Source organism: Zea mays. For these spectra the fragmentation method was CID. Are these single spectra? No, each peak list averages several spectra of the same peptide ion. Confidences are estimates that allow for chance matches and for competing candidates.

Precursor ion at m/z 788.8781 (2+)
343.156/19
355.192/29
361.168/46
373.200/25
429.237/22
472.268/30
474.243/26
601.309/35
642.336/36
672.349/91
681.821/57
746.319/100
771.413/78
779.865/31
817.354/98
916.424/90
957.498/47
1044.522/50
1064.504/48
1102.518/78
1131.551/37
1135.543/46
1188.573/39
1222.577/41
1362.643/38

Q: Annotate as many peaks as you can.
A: 355.192 y3-H2O+; 373.200 y3+; 472.268 y4+; 601.309 y5+; 672.349 y6+; 681.821 y13++; 771.413 y7+; 779.865 p-H2O++; 957.498 y8+; 1044.522 y9+; 1131.551 y10+; 1188.573 y11+; 1362.643 y13+

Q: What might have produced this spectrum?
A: DVSSGSSWVAEVEPK
Assignment confidence: 99%

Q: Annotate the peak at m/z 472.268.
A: m/z 472.268: y4+, the last 4 residues (VEPK), charge 1+.

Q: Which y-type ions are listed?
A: y3, y4, y5, y6, y7, y8, y9, y10, y11 and y13.